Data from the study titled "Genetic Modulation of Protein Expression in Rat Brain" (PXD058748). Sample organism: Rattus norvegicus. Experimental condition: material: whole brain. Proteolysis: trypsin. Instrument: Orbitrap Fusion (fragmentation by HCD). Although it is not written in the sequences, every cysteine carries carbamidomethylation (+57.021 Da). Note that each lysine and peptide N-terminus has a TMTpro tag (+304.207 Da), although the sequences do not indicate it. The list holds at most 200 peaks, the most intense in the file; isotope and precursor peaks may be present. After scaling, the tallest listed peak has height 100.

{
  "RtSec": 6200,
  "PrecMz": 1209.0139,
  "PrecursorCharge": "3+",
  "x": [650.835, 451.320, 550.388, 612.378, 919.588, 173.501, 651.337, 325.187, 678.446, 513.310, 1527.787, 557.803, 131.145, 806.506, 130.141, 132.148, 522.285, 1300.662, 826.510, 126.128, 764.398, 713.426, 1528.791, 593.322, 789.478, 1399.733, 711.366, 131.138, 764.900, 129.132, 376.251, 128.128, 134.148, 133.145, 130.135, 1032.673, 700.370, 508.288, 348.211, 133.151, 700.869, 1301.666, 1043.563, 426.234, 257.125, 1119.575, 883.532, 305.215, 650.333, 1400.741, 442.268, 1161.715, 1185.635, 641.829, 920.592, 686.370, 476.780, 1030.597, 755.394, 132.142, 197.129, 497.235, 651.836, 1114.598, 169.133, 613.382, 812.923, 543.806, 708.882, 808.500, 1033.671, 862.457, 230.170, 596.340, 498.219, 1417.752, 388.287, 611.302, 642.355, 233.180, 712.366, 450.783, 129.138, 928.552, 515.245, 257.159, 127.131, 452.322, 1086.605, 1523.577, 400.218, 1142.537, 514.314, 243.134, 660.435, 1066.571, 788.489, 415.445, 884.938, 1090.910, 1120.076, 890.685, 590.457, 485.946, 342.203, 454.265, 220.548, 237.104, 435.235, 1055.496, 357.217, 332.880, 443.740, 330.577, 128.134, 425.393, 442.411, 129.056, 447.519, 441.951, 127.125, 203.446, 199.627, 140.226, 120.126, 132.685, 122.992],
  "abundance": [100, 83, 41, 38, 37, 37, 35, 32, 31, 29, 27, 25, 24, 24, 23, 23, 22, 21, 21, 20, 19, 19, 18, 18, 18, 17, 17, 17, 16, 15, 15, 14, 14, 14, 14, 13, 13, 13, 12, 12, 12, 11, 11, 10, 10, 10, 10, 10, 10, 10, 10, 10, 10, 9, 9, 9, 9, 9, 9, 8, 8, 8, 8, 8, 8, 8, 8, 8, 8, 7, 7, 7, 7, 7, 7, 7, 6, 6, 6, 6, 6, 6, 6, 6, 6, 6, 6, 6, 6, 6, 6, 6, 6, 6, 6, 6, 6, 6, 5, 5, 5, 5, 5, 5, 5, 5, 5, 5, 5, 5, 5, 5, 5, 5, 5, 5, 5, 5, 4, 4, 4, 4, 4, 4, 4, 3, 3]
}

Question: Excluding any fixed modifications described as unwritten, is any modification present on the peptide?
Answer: None to report.

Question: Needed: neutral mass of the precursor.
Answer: 3624.020 Da, the result of (m/z minus 1.00728) times 3.

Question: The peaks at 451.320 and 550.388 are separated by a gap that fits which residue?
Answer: The separation is 99.068, consistent with valine (V) at residue mass 99.068.

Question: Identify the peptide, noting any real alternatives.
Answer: AHVTLGCAADVQPVQTGLDLLEILQQVK (confidence 99%)

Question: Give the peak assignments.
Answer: 126.128 reporter ion; 127.125 reporter ion; 127.131 reporter ion; 128.128 reporter ion; 128.134 reporter ion; 129.132 reporter ion; 129.138 reporter ion; 130.135 reporter ion; 130.141 reporter ion; 131.138 reporter ion; 131.145 reporter ion; 132.142 reporter ion; 132.148 reporter ion; 133.145 reporter ion; 133.151 reporter ion; 134.148 reporter ion; 169.133 internal-PV-CO; 197.129 internal-PV; 243.134 internal-LE; 257.125 internal-QQ; 257.159 b2^2; 305.215 whole tag; 325.187 internal-VQP; 342.203 internal-LDL; 348.211 b4-H2O^2; 357.217 b4^2; 376.251 b1; 400.218 internal-QTGL; 426.234 internal-PVQT; 442.268 b6^2; 451.320 y1; 452.322 y1 isotope; 513.310 b2; 514.314 b2 isotope; 522.285 b7^2; 550.388 y2; 557.803 b8^2; 593.322 b9^2; 596.340 internal-PVQTGL; 612.378 b3; 613.382 b3 isotope; 641.829 b10-H2O^2; 650.835 b10^2; 651.337 b10^2 isotope; 651.836 b10^2 2nd isotope; 660.435 y3-H2O; 678.446 y3; 700.370 b11^2; 700.869 b11^2 isotope; 713.426 b4; 755.394 b12-H2O^2; 764.398 b12^2; 764.900 b12^2 isotope; 788.489 y4-H2O; 789.478 y4-NH3; 806.506 y4; 808.500 y11^2; 812.923 b13^2; 826.510 b5; 862.457 b14^2; 883.532 b6; 919.588 y5; 920.592 y5 isotope; 1032.673 y6; 1033.671 y6 isotope; 1043.563 b7; 1086.605 a8; 1114.598 b8; 1119.575 b19^2; 1120.076 b19^2 isotope; 1161.715 y7; 1185.635 b9; 1300.662 b10; 1301.666 b10 isotope; 1399.733 b11; 1400.741 b11 isotope; 1527.787 b12; 1528.791 b12 isotope

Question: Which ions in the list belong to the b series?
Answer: b1, b2, b3, b4, b5, b6, b7, b8, b9, b10, b11, b12, b13, b14 and b19.

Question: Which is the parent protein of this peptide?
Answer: 2',3'-cyclic-nucleotide 3'-phosphodiesterase (Cnp, P13233), residues 328 to 355.

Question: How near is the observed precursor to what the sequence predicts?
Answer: The calculated m/z comes out at 1209.0141, for an error of -0.2 ppm.